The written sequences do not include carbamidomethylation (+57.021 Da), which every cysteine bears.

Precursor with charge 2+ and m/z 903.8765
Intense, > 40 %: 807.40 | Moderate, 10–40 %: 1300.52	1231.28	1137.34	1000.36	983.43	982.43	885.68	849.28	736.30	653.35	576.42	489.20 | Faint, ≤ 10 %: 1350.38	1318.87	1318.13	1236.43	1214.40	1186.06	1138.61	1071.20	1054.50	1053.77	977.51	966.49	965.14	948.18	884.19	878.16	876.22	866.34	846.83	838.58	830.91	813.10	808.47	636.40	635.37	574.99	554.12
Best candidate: GGGGNNNVCAVACSPGCR (99%)
Modifications: only the fixed ones; Intensity explained: 72%; Cleavages seen: 9 of 17; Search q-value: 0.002; Protein: Spider silk-constituting element SpiCE-NMa2A1 (SpiCE-NMa2A1, A0A8X6UPN3); Specificity: one end was not made by the enzyme
Annotation: 489.20 (y4+) | 554.12 (b7-NH3+) | 576.42 (y5+) | 653.35 (b8-NH3+) | 736.30 (y6+) | 807.40 (y7+) | 808.47 (y7+ 13C) | 846.83 (y16++) | 866.34 (y17-H2O++) | 884.19 (b10-NH3+) | 977.51 (y9+) | 982.43 (b11-H2O+) | 983.43 (b11-NH3+) | 1000.36 (b11+) | 1054.50 (b12-NH3+) | 1137.34 (y10+) | 1214.40 (b13-NH3+) | 1231.28 (b13+) | 1236.43 (y11+) | 1300.52 (b14-H2O+) | 1350.38 (y12+)

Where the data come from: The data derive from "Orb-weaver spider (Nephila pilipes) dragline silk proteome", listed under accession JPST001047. The sample was prepared from Nephila pilipes. Sample conditions: material: dragline silk. The sample was digested using trypsin. Note that the instrument was LTQ Orbitrap. Fragment m/z values are accurate only to about 0.5.